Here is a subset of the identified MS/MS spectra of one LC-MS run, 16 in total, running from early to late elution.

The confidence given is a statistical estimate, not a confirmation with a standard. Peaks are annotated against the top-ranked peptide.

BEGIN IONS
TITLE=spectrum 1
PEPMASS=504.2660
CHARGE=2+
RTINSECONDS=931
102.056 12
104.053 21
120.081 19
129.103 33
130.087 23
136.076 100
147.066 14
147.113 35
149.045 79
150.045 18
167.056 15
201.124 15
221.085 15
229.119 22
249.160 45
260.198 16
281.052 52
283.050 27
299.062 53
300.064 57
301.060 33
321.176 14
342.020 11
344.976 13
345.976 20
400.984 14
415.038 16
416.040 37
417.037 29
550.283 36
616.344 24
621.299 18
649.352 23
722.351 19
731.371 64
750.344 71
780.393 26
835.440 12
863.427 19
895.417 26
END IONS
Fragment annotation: {"104.053": "imm(M)", "129.103": "y1-H2O", "130.087": "y1-NH3", "136.076": "imm(Y)", "147.113": "y1", "249.160": "a2", "260.198": "y2", "616.344": "y5", "731.371": "y6"}
Proposed peptide: YIDMPQLK
How sure: near certain, 98%
Molecular formula: C46H74N10O13S
Explained intensity: 30%
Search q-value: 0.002
Precursor neutral mass: 1006.517 Da
Residues the ladder does not order: Y1-I2, M4-Q6
Apparently also in the isolation window: LDMVTQSSK [z=2] - b2 229.119, y3 321.176, y5 550.283, y6 649.352, y7 780.393, y8 895.417

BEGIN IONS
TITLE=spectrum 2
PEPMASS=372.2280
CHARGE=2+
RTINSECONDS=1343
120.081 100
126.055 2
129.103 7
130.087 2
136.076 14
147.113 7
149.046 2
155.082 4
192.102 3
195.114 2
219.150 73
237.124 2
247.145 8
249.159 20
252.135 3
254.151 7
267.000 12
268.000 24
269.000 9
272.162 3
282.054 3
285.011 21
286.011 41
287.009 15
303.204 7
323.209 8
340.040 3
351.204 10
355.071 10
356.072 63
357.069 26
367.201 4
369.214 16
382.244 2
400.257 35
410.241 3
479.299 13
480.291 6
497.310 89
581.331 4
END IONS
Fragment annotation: {"120.081": "imm(F)", "129.103": "y1-H2O", "130.087": "y1-NH3", "147.113": "y1", "155.082": "internal PG", "195.114": "internal PP", "219.150": "a2", "247.145": "b2", "249.159": "y5++", "252.135": "internal PPG", "254.151": "internal PGV", "303.204": "y3", "351.204": "internal VPPG", "382.244": "y4-H2O", "400.257": "y4", "497.310": "y5"}
Proposed peptide: FVPPGVK
How sure: near certain, 99%
Molecular formula: C37H58N8O8
Explained intensity: 55%
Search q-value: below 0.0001
Precursor neutral mass: 742.441 Da
Residues the ladder does not order: F1-V2, G5-V6

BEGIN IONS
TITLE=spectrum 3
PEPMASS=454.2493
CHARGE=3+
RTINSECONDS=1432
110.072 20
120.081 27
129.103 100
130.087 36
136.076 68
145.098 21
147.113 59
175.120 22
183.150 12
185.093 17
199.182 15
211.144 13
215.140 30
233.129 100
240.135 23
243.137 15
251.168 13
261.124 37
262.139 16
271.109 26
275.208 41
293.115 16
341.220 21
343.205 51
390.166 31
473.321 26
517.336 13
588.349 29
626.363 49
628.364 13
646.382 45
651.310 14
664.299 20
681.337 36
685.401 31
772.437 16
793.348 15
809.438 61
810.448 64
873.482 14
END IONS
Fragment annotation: {"129.103": "y1-H2O", "130.087": "y1-NH3", "136.076": "imm(Y)", "147.113": "y1", "343.205": "y6++", "473.321": "y4", "588.349": "y5", "685.401": "y6", "772.437": "y7", "873.482": "y8"}
Proposed peptide: NPYLTSPDGLRK
How sure: near certain, 99%
Molecular formula: C60H97N17O19
Explained intensity: 34%
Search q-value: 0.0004
Precursor neutral mass: 1359.726 Da
Residues the ladder does not order: N1-L4, G9-R11

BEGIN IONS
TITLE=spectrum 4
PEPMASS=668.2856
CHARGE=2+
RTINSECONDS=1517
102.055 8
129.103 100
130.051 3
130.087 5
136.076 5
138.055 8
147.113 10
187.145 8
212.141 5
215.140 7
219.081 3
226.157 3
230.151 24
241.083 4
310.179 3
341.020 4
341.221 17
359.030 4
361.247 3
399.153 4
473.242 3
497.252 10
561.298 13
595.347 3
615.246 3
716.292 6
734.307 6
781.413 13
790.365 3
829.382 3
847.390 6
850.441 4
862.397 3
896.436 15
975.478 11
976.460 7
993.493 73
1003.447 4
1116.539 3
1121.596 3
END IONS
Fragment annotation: {"102.055": "a1", "129.103": "y1-H2O", "130.051": "b1", "130.087": "y1-NH3", "136.076": "imm(Y)", "147.113": "y1", "241.083": "b2-H2O", "310.179": "y2", "399.153": "b4-H2O", "473.242": "y3", "790.365": "y6"}
Proposed peptide: [+42.0106]-SETGETSEYYK
How sure: very likely, 90%
Molecular formula: C57H82N12O25
Explained intensity: 35%
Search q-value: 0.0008
Precursor neutral mass: 1334.557 Da
Residues the ladder does not order: E2-E5, T6-E8

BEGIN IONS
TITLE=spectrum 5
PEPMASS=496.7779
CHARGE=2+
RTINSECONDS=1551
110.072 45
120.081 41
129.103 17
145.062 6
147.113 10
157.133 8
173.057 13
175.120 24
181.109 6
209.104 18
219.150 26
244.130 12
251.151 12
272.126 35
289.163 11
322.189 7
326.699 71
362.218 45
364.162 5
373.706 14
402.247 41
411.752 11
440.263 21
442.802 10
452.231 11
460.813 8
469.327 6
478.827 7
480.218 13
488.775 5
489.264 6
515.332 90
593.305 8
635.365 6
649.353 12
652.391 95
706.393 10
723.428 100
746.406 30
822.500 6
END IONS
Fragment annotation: {"120.081": "imm(F)", "129.103": "y1-H2O", "147.113": "y1", "219.150": "a2", "373.706": "y7++", "649.353": "y6", "746.406": "y7"}
Proposed peptide: VFPNSTSLK
How sure: very likely, 90%
Molecular formula: C45H73N11O14
Explained intensity: 16%
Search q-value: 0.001
Precursor neutral mass: 991.541 Da
Residues the ladder does not order: V1-F2, N4-L8

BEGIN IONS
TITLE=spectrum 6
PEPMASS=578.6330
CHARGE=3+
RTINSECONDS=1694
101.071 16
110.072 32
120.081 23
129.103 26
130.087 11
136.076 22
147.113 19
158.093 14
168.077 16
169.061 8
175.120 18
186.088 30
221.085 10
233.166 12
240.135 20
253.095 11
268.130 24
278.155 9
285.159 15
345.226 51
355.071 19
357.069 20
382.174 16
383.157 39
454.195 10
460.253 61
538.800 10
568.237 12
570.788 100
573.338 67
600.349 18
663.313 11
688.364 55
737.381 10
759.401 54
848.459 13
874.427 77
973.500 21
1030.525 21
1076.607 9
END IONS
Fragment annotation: {"101.071": "imm(Q)", "110.072": "imm(H)", "120.081": "imm(F)", "129.103": "y1-H2O", "130.087": "y1-NH3", "147.113": "y1", "233.166": "a2", "278.155": "y2", "663.313": "b11-H2O++", "737.381": "y12++", "848.459": "y7"}
Proposed peptide: IFHDHHVTVEQLMK
How sure: very likely, 90%
Molecular formula: C78H120N22O21S
Explained intensity: 18%
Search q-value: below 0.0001
Precursor neutral mass: 1732.877 Da
Residues the ladder does not order: I1-F2, H3-V7, T8-L12

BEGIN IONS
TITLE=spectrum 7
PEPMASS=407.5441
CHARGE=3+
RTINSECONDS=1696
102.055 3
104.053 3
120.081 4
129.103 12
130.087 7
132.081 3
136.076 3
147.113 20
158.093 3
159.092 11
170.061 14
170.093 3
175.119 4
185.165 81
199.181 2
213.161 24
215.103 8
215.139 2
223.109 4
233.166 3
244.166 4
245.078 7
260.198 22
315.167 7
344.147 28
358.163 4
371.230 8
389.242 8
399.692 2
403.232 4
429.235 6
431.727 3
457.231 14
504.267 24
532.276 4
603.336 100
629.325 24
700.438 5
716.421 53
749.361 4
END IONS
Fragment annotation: {"104.053": "imm(M)", "129.103": "y1-H2O", "130.087": "y1-NH3", "147.113": "y1", "431.727": "y7++", "749.361": "y6"}
Proposed peptide: NMLLDMNNKK
How sure: very likely, 90%
Molecular formula: C50H89N15O16S2
Explained intensity: 9%
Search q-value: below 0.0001
Precursor neutral mass: 1219.610 Da
Residues the ladder does not order: N1-L3, D5-K9

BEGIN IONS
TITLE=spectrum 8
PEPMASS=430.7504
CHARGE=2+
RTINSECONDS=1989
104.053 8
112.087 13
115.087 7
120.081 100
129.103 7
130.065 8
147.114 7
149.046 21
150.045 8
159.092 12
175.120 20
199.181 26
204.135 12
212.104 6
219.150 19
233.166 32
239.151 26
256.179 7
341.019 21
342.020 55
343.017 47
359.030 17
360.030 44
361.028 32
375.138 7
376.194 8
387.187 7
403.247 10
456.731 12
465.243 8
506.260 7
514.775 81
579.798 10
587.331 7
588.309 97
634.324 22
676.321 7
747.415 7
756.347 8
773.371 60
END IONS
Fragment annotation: {"104.053": "imm(M)", "129.103": "y1-H2O", "147.114": "y1", "199.181": "a2", "634.324": "y5", "747.415": "y6"}
Proposed peptide: LIMENLK
How sure: very likely, 85%
Molecular formula: C38H69N9O11S
Explained intensity: 9%
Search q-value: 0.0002
Precursor neutral mass: 859.486 Da
Residues the ladder does not order: M3-L6

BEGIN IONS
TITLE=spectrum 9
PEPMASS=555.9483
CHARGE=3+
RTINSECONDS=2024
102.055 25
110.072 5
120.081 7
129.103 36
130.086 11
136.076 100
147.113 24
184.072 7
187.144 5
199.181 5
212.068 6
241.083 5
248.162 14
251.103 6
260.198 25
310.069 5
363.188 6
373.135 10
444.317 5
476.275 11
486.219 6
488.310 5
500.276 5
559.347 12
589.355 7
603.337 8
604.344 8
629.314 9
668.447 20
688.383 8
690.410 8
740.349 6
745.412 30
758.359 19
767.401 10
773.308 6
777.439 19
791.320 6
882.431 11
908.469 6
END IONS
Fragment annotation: {"102.055": "imm(E)", "129.103": "y1-H2O", "130.086": "y1-NH3", "136.076": "imm(Y)", "147.113": "y1", "187.144": "y3++", "260.198": "y2", "373.135": "internal GEDA", "444.317": "y4", "500.276": "b4", "559.347": "y5", "629.314": "b5", "688.383": "y6", "740.349": "b6-H2O", "745.412": "y7", "758.359": "b6", "908.469": "y8"}
Proposed peptide: KIEEEEYGEDAILK
How sure: near certain, 99%
Molecular formula: C73H116N16O28
Explained intensity: 64%
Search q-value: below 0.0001
Precursor neutral mass: 1664.823 Da
Residues the ladder does not order: K1-E4

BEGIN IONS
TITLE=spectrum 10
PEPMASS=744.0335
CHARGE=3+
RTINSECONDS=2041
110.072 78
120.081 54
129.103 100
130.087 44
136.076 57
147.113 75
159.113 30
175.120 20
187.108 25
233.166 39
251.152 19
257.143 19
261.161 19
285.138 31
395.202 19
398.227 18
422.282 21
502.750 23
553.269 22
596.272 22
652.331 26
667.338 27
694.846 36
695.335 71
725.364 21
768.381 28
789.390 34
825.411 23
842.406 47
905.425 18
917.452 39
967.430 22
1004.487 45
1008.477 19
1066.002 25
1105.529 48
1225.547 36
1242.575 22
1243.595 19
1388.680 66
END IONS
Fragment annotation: {"110.072": "imm(H)", "120.081": "imm(F)", "129.103": "y1-H2O", "130.087": "y1-NH3", "147.113": "y1", "159.113": "a2", "187.108": "b2", "251.152": "internal LH", "257.143": "internal HF-CO", "285.138": "internal HF", "395.202": "y6++", "422.282": "y3", "502.750": "y9++", "553.269": "y10++", "652.331": "y5", "694.846": "y13++", "695.335": "b6", "768.381": "y14++", "789.390": "y6", "842.406": "b7", "917.452": "y8", "1004.487": "y9", "1008.477": "b9-H2O", "1066.002": "y19++", "1105.529": "y10", "1388.680": "y13"}
Proposed peptide: VSEELHFPSVTSGAHDDFKK
How sure: near certain, 99%
Molecular formula: C99H148N26O33
Explained intensity: 74%
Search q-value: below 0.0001
Precursor neutral mass: 2229.079 Da
Residues the ladder does not order: E3-H6, P8-V10, G13-A14, F18-K19

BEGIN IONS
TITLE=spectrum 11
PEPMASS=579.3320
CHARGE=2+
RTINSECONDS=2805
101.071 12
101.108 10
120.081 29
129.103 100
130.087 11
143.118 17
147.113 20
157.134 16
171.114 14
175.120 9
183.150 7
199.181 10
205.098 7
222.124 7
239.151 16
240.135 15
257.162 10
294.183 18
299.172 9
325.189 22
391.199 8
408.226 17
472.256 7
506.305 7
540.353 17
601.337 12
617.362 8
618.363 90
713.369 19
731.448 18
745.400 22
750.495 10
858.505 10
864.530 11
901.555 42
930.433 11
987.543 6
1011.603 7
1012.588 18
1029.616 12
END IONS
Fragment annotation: {"101.071": "imm(Q)", "143.118": "a2", "171.114": "b2", "175.120": "y1", "257.162": "y2-NH3", "617.362": "y5", "858.505": "y7", "987.543": "y8"}
Proposed peptide: GLEIQETLVR
How sure: very likely, 90%
Molecular formula: C50H88N14O17
Explained intensity: 12%
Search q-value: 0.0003
Precursor neutral mass: 1156.649 Da
Residues the ladder does not order: G1-L2, I4-Q5, E6-V9
Apparently also in the isolation window: KQGLLPLNFK [z=2] - y1 147.113, y2 294.183, y3 408.226, b5 540.353, y5 618.363, y6 731.448, b8 864.530, y8 901.555, b9 1011.603, y9 1029.616

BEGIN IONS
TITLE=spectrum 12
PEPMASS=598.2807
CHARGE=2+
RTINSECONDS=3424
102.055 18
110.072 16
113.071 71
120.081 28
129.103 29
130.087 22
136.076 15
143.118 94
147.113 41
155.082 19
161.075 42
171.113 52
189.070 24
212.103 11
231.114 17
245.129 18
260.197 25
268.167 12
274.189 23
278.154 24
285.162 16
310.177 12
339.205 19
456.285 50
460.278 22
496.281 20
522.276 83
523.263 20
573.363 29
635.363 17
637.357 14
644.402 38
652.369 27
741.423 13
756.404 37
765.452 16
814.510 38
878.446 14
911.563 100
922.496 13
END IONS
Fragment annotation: {"102.055": "imm(E)", "120.081": "imm(F)", "129.103": "y1-H2O", "130.087": "y1-NH3", "147.113": "y1", "161.075": "a2", "189.070": "b2", "278.154": "y2", "522.276": "y4", "635.363": "y5", "878.446": "y7"}
Proposed peptide: GMENELPFMK
How sure: near certain, 99%
Molecular formula: C52H82N12O16S2
Explained intensity: 29%
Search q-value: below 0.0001
Precursor neutral mass: 1194.547 Da
Residues the ladder does not order: G1-M2, N4-E5, P7-F8

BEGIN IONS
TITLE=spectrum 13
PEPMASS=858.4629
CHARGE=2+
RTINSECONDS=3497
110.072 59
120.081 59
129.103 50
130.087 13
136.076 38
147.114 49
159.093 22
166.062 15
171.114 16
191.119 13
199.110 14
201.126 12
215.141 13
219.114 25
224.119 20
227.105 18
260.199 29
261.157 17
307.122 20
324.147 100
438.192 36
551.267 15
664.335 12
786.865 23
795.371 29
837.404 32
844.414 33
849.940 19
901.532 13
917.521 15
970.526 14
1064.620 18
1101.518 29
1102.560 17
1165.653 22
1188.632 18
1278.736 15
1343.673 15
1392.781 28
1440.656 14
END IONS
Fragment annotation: {"110.072": "imm(H)", "129.103": "y1-H2O", "130.087": "y1-NH3", "136.076": "imm(Y)", "147.114": "y1", "159.093": "imm(W)", "215.141": "internal IT", "260.199": "y2", "324.147": "b2", "438.192": "b3", "901.532": "y8", "1101.518": "b9", "1165.653": "y10", "1278.736": "y11", "1392.781": "y12"}
Proposed peptide: WHNITYTNAIEILK
How sure: near certain, 99%
Molecular formula: C80H122N20O22
Explained intensity: 51%
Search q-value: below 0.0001
Precursor neutral mass: 1714.911 Da
Residues the ladder does not order: W1-H2, T5-Y6, T7-A9, I10-I12

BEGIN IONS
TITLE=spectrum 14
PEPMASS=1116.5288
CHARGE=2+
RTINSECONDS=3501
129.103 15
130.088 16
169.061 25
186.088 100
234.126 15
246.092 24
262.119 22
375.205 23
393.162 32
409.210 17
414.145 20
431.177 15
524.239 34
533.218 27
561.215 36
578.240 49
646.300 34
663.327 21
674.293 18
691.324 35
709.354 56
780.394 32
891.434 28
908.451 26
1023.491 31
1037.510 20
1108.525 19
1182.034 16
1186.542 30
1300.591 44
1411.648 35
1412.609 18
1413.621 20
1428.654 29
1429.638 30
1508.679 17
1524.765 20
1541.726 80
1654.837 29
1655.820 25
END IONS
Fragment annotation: {"129.103": "y1-H2O", "130.088": "y1-NH3", "169.061": "b2-NH3", "186.088": "b2", "234.126": "internal NF-CO", "246.092": "internal MN", "262.119": "internal NF", "375.205": "internal NFI", "393.162": "internal MNF", "409.210": "y3", "414.145": "b4-NH3", "431.177": "b4", "524.239": "y4", "561.215": "b5-NH3", "578.240": "b5", "663.327": "a6", "674.293": "b6-NH3", "691.324": "b6", "709.354": "y6", "780.394": "y7", "891.434": "y8-NH3", "908.451": "y8", "1023.491": "y9", "1186.542": "y10", "1300.591": "y11", "1428.654": "y12", "1541.726": "y13", "1654.837": "y14"}
Proposed peptide: GQMNFILQNYDQAGKDFDK
How sure: near certain, 99%
Molecular formula: C98H146N26O32S
Explained intensity: 76%
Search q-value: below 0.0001
Precursor neutral mass: 2231.043 Da
Residues the ladder does not order: G1-Q2, M3-N4, G14-K15, F17-K19

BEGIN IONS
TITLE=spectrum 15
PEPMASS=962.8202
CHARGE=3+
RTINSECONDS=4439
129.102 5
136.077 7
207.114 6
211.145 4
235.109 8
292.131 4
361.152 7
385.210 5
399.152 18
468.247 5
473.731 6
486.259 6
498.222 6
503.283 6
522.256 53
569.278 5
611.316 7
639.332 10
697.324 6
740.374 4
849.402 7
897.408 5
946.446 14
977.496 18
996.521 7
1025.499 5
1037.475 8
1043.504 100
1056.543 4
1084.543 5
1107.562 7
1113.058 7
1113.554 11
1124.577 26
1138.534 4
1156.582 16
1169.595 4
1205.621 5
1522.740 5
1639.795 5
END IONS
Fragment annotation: {"129.102": "y1-H2O", "136.077": "imm(Y)", "207.114": "a2", "235.109": "b2", "292.131": "b3", "361.152": "b4-H2O", "486.259": "y4-NH3", "503.283": "y4", "977.496": "y8", "1084.543": "y19++", "1113.058": "y20++", "1113.554": "y20++ iso1", "1169.595": "y21++", "1639.795": "y14"}
Proposed peptide: AYGSVALGGPFNLTDFNGKPFTEENLK
How sure: very likely, 90%
Molecular formula: C132H196N32O41
Explained intensity: 23%
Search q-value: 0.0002
Precursor neutral mass: 2885.439 Da
Residues the ladder does not order: A1-Y2, S4-A6, G9-L13, T14-K19, P20-E23, E24-K27

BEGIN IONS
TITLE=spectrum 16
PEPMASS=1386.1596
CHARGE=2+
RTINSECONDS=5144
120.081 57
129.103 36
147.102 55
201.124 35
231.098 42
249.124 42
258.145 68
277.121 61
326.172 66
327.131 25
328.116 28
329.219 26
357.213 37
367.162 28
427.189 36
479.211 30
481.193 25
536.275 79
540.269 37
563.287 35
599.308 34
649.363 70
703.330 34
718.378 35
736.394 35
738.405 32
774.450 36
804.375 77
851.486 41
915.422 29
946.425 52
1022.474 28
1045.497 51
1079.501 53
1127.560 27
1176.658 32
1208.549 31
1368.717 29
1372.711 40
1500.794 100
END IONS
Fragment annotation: {"120.081": "imm(F)", "201.124": "b2", "258.145": "b3", "329.219": "a4", "357.213": "b4", "481.193": "y4", "1022.474": "y9", "1079.501": "y10", "1208.549": "y11"}
Proposed peptide: TVGVPNDVLYNEVYEGPTLTEFEDA
How sure: very likely, 90%
Molecular formula: C124H183N27O45
Explained intensity: 21%
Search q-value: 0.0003
Precursor neutral mass: 2770.305 Da
Residues the ladder does not order: T1-V2, P5-Y14, P17-E21, F22-A25

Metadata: The sample was sourced from Saccharomyces cerevisiae. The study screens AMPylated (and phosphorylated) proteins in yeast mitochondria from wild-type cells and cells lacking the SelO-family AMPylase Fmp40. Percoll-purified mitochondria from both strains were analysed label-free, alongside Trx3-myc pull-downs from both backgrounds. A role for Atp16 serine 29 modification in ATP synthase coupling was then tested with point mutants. Experimental condition: material: mitochondria; genotype: wild type; method: Orbitrap Exploris 480, DDA positive mode. enzyme=trypsin. These are HCD spectra.